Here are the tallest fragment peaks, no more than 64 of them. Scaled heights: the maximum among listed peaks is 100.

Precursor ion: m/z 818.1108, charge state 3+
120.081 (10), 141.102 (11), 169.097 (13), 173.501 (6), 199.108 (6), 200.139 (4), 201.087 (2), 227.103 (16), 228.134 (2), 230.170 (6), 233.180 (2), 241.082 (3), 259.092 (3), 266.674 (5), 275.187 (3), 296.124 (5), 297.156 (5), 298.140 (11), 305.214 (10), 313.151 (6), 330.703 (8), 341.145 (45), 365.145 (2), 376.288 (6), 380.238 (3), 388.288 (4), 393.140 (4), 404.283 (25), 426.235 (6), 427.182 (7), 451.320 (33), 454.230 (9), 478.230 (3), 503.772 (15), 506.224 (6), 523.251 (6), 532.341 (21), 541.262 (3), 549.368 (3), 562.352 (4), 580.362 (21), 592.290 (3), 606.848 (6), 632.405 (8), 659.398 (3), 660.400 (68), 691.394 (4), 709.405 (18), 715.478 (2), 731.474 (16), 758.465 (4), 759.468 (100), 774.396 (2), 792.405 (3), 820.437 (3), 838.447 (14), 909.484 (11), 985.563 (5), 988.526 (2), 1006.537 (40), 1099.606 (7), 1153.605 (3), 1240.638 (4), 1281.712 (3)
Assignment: [+304.2071]-VQQVPENISFPAEEEK[+304.2071], probability 99%
Modified residues: a TMTpro tag on the N-terminus and a TMTpro tag on K16
Molecular formula: C97[13C]14H176N22[15N]4O35
Monoisotopic mass: 2451.3143 Da
Explained intensity: 84%
Backbone bonds with an ion: 14 of 15
Observed mass: 2451.311 Da
Order taken from the database: P5-E6
Interpreted peaks: 120.08 = imm. F; 141.10 = internal-PA-CO; 169.10 = internal-PA; 199.11 = internal-PE-CO; 200.14 = internal-QV-CO; 201.09 = internal-AE; 227.10 = internal-PE; 228.13 = internal-QV; 241.08 = internal-EE-H2O; 259.09 = internal-EE; 298.14 = internal-PAE; 305.21 = tag ion; 341.15 = internal-PEN; 376.29 = a1+; 404.28 = b1+; 427.18 = internal-PAEE; 451.32 = y1+; 454.23 = internal-QVPE; 503.77 = y6++; 532.34 = b2+; 541.26 = internal-PENIS; 562.35 = y2-H2O+; 580.36 = y2+; 632.41 = a3+; 660.40 = b3+; 691.39 = y3-H2O+; 709.41 = y3+; 731.47 = a4+; 759.47 = b4+; 820.44 = y4-H2O+; 838.45 = y4+; 909.48 = y5+; 985.56 = b6+; 988.53 = y6-H2O+; 1006.54 = y6+; 1099.61 = b7+; 1153.61 = y7+; 1240.64 = y8+; 1281.71 = b9-H2O+

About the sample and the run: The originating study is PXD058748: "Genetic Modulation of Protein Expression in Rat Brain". Species sampled: Rattus norvegicus. Sample conditions: material: whole brain. Digestion: trypsin. Instrument = Orbitrap Fusion; fragmentation = HCD.